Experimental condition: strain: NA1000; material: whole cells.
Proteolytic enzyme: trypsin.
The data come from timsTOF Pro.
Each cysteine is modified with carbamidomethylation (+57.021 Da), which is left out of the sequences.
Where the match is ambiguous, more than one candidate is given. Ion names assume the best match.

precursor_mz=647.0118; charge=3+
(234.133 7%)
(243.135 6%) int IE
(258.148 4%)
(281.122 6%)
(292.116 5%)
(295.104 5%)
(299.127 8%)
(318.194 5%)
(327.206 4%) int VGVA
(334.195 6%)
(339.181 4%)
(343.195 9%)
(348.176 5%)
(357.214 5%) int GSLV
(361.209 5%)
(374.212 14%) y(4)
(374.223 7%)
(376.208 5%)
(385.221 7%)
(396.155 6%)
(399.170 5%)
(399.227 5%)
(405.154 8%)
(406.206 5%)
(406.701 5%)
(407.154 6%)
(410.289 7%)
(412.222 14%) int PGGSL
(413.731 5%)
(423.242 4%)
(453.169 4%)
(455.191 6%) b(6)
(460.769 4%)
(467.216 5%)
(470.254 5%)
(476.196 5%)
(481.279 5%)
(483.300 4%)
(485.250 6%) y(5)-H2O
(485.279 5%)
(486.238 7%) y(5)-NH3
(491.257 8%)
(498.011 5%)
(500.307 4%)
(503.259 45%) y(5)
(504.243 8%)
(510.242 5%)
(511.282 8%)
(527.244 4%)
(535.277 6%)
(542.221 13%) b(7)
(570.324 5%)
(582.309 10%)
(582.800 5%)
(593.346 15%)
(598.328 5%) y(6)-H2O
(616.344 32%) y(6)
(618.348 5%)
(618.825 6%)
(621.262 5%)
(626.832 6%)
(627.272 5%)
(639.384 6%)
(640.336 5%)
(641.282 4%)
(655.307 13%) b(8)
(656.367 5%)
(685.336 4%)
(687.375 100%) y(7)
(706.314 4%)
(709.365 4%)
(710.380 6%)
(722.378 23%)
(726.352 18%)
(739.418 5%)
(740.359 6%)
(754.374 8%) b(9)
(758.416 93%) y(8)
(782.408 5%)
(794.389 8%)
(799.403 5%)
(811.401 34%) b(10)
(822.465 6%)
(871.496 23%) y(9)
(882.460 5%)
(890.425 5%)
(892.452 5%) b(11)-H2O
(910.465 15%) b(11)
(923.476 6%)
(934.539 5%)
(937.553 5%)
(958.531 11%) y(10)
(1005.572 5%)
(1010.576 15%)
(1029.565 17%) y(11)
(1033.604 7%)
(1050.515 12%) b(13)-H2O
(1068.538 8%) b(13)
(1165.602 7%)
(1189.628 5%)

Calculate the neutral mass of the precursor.
The value is 1938.014 Da, the product of (m/z − 1.00728) and 3.

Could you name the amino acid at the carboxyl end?
That is arginine (R).

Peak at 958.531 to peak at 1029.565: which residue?
Here the gap is 71.034, a match for alanine (A) with its residue mass of 71.037.

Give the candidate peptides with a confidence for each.
AGDPGGSLVGVASLAAIEGAAR - 99%

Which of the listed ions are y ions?
y4, y5, y6, y7, y8, y9, y10 and y11.

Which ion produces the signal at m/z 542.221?
m/z 542.221 is due to b(7), that is, the first 7 residues (AGDPGGS), charge 1+.

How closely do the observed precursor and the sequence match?
The m/z should be 647.0130 in theory, so the error is -1.8 ppm.

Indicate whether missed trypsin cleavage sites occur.
Missed cleavages: none.